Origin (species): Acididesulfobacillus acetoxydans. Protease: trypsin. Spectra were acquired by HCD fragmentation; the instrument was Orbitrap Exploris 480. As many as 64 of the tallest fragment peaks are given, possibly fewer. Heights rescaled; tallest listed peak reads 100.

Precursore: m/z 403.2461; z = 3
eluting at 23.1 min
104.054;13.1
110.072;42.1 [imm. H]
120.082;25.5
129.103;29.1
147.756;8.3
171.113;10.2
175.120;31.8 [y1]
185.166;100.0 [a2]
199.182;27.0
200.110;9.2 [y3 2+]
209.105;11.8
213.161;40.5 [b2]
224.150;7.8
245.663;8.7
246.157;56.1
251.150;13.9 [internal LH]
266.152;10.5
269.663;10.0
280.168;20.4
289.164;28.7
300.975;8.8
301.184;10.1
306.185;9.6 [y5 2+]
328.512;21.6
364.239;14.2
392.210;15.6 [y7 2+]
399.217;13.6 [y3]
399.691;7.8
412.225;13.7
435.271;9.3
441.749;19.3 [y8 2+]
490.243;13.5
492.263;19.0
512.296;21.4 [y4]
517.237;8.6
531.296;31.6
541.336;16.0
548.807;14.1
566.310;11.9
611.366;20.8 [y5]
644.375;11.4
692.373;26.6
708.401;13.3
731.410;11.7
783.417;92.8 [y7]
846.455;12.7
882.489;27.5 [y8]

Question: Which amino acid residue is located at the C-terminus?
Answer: Arginine, i.e. R.

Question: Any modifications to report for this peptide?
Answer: None to report.

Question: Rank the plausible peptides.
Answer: VIIVGDVLHSR - 99%